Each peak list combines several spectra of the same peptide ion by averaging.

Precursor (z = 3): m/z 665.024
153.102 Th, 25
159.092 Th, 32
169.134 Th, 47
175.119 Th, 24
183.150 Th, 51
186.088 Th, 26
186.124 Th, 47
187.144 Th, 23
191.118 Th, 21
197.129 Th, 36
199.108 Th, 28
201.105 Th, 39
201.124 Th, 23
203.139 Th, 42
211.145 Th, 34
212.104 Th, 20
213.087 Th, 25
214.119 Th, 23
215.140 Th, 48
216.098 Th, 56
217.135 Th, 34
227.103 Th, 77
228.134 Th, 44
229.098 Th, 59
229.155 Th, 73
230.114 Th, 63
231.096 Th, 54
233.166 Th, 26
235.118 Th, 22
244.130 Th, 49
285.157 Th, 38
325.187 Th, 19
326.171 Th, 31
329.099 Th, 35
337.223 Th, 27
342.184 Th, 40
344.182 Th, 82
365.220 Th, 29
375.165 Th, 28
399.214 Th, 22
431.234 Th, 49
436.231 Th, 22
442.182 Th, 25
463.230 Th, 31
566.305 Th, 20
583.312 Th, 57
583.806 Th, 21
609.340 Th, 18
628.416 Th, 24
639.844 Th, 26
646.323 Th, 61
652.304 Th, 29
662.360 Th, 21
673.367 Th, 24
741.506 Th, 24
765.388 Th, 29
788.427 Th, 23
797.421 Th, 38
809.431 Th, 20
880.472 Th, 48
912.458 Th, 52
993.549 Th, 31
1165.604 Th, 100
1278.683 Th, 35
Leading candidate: TNVPHIFAIGDIVGQPMLA
Confidence in the match: confident, 99%
Monoisotopic mass: 1992.0503 Da; Explained intensity: 26%; Bonds covered: 9 of 18; Source protein: Dihydrolipoyl dehydrogenase (lpdA, P0A9P0); Protein's organism: Escherichia coli
Matched peaks: 1165.604 (b11), 583.312 (b11(2+)), 216.098 (b2), 431.234 (y4), 880.472 (b8), 203.139 (y2), 342.184 (PML internal), 285.157 (VGQ internal), 1278.683 (b12), 993.549 (b9), 639.844 (b12(2+)), 662.360 (b6), 583.806 (b11(2+) isotope), 566.305 (PHIFA internal), 809.431 (b7)

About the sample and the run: organism=Escherichia coli. MS2 fragmentation method: HCD.